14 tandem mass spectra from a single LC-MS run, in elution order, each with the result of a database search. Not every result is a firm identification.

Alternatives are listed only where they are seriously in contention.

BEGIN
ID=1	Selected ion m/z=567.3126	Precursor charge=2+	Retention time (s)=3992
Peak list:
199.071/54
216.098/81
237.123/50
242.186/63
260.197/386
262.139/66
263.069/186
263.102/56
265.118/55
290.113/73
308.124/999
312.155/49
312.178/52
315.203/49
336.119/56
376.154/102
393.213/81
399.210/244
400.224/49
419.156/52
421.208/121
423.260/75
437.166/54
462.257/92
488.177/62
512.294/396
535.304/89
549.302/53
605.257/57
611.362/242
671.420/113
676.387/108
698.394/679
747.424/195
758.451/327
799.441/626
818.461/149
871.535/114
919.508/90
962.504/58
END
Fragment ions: no ion series assigned
Sequence: unidentified
Precursor neutral mass: 1132.611 Da
Seems to contain ions of: SGATAATISIDK, 2+, precursor 567.80. Ions: b3 216.098, y2 262.139, y4 462.257, y6 676.387, y7 747.424, y8 818.461, y9 919.508

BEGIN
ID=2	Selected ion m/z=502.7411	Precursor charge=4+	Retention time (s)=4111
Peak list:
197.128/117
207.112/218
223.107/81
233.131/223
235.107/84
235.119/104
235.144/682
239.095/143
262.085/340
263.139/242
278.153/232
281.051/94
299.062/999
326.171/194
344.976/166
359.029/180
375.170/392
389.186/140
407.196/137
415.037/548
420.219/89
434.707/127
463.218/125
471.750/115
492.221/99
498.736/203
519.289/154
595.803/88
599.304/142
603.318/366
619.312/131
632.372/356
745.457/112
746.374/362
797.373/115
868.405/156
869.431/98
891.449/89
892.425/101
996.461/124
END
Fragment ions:
- 235.144: a2
- 263.139: b2
- 278.153: y2
- 326.171: int(PVE)
- 389.186: y3-H2O
- 407.196: y3
- 603.318: y5
Sequence: VYAGPEHPHAAQM(ox)PVEMK (tentative, 60%)
Precursor neutral mass: 2006.935 Da

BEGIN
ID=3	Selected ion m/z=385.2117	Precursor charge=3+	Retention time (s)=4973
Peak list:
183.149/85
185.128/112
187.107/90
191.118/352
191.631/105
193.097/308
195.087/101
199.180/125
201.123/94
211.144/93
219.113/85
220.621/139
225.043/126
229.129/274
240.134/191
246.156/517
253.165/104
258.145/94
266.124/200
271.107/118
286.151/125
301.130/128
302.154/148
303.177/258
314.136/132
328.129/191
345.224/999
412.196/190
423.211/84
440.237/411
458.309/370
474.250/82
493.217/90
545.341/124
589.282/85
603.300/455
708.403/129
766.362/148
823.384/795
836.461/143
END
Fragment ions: no ion series assigned
Sequence: not identified
Precursor neutral mass: 1152.613 Da
Seems to contain ions of: LGSIGHHQSYIVAR, 4+, precursor 385.21. Ions: y2 246.156, b3 258.145, y3 345.224, y4 458.309, y6 708.403, y7 836.461

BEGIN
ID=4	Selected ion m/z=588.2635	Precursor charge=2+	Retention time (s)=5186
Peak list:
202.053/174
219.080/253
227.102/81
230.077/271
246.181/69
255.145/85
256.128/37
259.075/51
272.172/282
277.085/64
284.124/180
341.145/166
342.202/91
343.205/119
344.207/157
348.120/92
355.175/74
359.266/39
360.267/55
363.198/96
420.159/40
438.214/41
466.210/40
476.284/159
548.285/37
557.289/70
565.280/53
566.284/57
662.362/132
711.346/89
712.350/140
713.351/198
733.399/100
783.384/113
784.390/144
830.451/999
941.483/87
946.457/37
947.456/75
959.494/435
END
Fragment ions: no ion series assigned
Sequence: unassigned
Precursor neutral mass: 1174.512 Da

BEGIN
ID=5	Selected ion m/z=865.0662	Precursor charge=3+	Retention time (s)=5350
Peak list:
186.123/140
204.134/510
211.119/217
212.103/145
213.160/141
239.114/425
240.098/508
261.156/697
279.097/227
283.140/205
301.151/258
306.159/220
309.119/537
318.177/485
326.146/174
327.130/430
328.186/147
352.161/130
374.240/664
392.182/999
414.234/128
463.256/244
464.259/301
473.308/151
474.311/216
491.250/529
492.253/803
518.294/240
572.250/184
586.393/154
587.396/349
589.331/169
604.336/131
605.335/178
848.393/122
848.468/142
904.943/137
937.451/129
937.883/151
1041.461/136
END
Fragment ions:
- 186.123: y2-H2O
- 204.134: y2
- 239.114: b2-H2O
- 240.098: b2-NH3
- 301.151: y3-NH3
- 318.177: y3
- 326.146: b3-H2O
- 327.130: b3-NH3
- 414.234: y4-NH3
- 518.294: y5
- 589.331: y6
- 937.883: b16-NH3++
Sequence: QQSAGSYSEM(ox)TQYREEIASLNGK (tentative, 60%)
Precursor neutral mass: 2592.177 Da

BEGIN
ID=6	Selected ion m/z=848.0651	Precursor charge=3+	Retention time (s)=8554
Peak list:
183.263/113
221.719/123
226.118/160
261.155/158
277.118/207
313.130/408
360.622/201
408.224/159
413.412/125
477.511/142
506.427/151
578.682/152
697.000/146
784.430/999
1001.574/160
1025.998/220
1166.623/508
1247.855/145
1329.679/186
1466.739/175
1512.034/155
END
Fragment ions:
- 261.155: y2
- 408.224: y3
- 1025.998: y19++
- 1166.623: y11
- 1329.679: y12
- 1466.739: y13
Sequence: GAFESGMTSAHHYPGTYLAGVFNK (fairly confident, 90%)
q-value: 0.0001
From protein: Hydrolase, haloacid dehalogenase-like family (CT1315, Q8KCU5)
Precursor neutral mass: 2541.173 Da
Order taken from the database: G1-S5, G6-H11, P14-V21, N23-K24

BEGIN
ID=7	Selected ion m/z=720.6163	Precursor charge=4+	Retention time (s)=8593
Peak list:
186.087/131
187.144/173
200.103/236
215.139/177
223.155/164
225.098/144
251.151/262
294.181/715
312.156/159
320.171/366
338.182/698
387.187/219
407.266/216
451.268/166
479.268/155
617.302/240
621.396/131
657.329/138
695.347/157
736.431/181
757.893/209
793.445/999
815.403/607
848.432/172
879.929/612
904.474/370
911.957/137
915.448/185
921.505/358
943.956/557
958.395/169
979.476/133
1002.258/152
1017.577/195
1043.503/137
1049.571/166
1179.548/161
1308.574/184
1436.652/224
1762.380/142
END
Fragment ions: no ion series assigned
Sequence: unassigned
Precursor neutral mass: 2878.436 Da
Seems to contain ions of: ISHLSNLTM(ox)RPFTDEAGAQGDTLIFK, 4+, precursor 720.37. Ions: y2 294.181, b3 338.182, y3 407.266, b4 451.268, y5 621.396, y7 793.445, y8 921.505

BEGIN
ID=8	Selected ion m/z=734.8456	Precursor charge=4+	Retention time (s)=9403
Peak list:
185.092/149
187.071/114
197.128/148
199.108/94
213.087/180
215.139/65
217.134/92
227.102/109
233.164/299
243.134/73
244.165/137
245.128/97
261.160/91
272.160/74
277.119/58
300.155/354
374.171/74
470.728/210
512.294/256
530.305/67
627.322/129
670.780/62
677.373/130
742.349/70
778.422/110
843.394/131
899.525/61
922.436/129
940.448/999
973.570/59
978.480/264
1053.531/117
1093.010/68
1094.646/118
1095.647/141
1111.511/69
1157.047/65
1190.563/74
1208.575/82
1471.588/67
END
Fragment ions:
- 187.071: int(GE)
- 199.108: int(PT)
- 215.139: int(EL-CO)
- 233.164: int(LF-CO)
- 243.134: int(EL)
- 261.160: int(LF)
- 272.160: a3
- 277.119: int(FE)
- 300.155: b3
- 470.728: y8++
- 512.294: y4
- 627.322: y5
- 742.349: y6
- 843.394: y7
- 922.436: y8-H2O
- 940.448: y8
- 1053.531: y9
- 1190.563: b10
Sequence: LGELFEETDRTWM(ox)AGMLPTDDHLSR (tentative, 60%) or LGELFEETDRTWMAGM(ox)LPTDDHLSR (doubtful, 30%)
The fragments leave the site open.
From protein: Probable phosphoketolase (CT1524, Q8KCA0)
Precursor neutral mass: 2935.353 Da

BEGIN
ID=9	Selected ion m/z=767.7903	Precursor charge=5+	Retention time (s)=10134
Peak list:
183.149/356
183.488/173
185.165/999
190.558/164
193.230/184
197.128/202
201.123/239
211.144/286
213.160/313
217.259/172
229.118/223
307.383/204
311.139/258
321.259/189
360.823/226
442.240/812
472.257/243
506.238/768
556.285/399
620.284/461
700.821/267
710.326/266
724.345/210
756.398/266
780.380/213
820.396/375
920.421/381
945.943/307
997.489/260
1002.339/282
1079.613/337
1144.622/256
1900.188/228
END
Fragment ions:
- 185.165: a2
- 213.160: b2
- 442.240: y4-CH4SO
- 472.257: int(PVFQ)
- 506.238: y4
- 556.285: y5-CH4SO
- 620.284: y5
- 756.398: y7-CH4SO
- 820.396: y7
- 1079.613: y10-CH4SO
Sequence: VIDPGEDLHRDPWNTPVFQIM(ox)SKPIISINPSM(ox)R (tentative, 60%)
Precursor neutral mass: 3833.915 Da

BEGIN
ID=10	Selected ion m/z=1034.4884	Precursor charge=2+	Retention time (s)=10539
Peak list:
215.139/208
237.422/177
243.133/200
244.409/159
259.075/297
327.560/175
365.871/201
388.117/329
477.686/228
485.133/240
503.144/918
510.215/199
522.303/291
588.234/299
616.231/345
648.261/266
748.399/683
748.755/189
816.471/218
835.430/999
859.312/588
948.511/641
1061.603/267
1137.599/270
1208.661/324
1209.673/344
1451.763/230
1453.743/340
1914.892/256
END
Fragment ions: no ion series assigned
Sequence: no reliable match
Precursor neutral mass: 2066.962 Da

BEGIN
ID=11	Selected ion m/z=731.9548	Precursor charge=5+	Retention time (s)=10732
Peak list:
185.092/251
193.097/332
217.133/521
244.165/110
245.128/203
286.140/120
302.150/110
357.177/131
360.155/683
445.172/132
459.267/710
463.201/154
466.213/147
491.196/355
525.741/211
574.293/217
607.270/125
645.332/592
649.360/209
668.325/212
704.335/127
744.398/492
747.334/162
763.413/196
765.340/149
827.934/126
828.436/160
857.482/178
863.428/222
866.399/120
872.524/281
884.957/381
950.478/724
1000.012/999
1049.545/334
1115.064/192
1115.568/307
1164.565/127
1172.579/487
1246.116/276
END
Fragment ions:
- 193.097: a2
- 217.133: int(PF-CO)
- 245.128: int(PF)
- 286.140: int(VAD)
- 357.177: int(NEL)
- 360.155: int(PFD)
- 459.267: y4
- 491.196: int(PFDM)
- 525.741: b10-H2O++
- 574.293: y5
- 607.270: b5
- 645.332: y6
- 649.360: y11++
- 744.398: y7
- 747.334: b7-H2O
- 763.413: y13++
- 765.340: b7
- 827.934: y14++
- 828.436: y14++ isotope
- 857.482: y8
- 863.428: y22+++
- 884.957: y15++
- 950.478: y16++
- 1000.012: y17++
- 1049.545: y18++
- 1115.064: y19++
- 1115.568: y19++ isotope
- 1172.579: y20++
- 1246.116: y21++
Sequence: GYKEEGTTTTPFDMVVMNELDRFHLVADVANR (confident, 99%)
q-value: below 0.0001
From protein: Probable phosphoketolase (CT1524, Q8KCA0)
Precursor neutral mass: 3654.738 Da
Order taken from the database: G1-E5, G6-T7, L20-D21, R22-H24, V29-R32

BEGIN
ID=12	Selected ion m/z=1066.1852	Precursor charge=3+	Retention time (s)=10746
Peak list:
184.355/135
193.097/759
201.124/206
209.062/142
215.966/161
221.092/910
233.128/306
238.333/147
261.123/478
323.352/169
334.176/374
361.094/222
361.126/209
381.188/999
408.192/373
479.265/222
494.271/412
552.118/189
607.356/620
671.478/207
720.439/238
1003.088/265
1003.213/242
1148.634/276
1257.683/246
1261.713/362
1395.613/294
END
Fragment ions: no ion series assigned
Sequence: unassigned
Precursor neutral mass: 3195.534 Da

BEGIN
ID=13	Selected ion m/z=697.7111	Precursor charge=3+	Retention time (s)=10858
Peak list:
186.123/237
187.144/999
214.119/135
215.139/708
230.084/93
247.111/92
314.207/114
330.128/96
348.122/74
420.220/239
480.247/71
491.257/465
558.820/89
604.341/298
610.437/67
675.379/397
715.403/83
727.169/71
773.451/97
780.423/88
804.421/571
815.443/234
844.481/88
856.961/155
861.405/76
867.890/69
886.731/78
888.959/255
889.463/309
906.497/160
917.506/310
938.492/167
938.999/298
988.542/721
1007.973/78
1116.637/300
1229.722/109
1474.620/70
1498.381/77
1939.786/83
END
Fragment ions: no ion series assigned
Sequence: no peptide assigned
Precursor neutral mass: 2090.111 Da
Seems to contain ions of: TLVM(ox)AEEALKAIEAIASTGR, 3+, precursor 697.38. Ions: b2 215.139, b3 314.207, y4 420.220, y5 491.257, y6 604.341, y7 675.379, y8 804.421, b8 861.405, y9 917.506, y10 988.542, y11 1116.637, y12 1229.722

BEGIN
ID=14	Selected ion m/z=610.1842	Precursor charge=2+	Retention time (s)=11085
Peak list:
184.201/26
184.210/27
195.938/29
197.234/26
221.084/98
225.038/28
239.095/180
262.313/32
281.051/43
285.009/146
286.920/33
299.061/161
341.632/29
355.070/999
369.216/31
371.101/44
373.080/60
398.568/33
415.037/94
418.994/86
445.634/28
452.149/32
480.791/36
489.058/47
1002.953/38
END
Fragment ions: no ion series assigned
Sequence: unknown
Precursor neutral mass: 1218.354 Da

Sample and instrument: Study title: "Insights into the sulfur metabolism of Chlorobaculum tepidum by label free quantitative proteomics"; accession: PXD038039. In terms of species, the sample is from Chlorobaculum tepidum TLS. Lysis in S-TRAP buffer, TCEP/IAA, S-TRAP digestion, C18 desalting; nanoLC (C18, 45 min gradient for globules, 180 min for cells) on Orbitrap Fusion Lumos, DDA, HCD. Enzymatic digestion was performed using trypsin. Ions fragmented via HCD.